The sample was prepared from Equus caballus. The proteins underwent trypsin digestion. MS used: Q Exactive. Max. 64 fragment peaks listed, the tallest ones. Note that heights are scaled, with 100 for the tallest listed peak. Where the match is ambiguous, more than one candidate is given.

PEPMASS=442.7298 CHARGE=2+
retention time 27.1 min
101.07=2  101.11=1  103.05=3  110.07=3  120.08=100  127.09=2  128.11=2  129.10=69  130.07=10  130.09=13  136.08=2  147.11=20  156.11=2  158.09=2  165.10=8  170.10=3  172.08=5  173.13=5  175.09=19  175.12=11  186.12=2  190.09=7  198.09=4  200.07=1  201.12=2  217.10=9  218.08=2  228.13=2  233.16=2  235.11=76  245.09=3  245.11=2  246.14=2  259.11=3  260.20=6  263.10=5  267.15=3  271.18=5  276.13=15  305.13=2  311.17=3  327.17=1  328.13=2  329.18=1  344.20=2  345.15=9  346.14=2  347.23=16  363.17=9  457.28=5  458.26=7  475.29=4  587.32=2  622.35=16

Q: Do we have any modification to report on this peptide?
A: Negative.

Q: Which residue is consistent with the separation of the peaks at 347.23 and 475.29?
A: The gap amounts to 128.06; the matching residue is glutamine (Q) at residue mass 128.06.

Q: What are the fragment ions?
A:
120.08 immonium F
235.11 a2
129.10 y1-H2O
147.11 y1
347.23 y3
622.35 y5
276.13 internal FQ
130.09 y1-NH3
345.15 internal FQS-H2O
363.17 internal FQS
458.26 y4-NH3
260.20 y2
173.13 internal SL-CO
263.10 b2
457.28 y4-H2O
475.29 y4
311.17 internal QSL-H2O
245.09 b2-H2O
101.07 immonium Q
201.12 internal SL
329.18 internal QSL
101.11 immonium K

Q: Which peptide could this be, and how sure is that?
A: DFFQSLK, 0.99

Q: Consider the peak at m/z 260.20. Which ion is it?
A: For m/z 260.20, the assignment is y2: the last 2 residues (LK), charge 1+.

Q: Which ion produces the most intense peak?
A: That's immonium F at m/z 120.08, in other words the immonium ion of phenylalanine.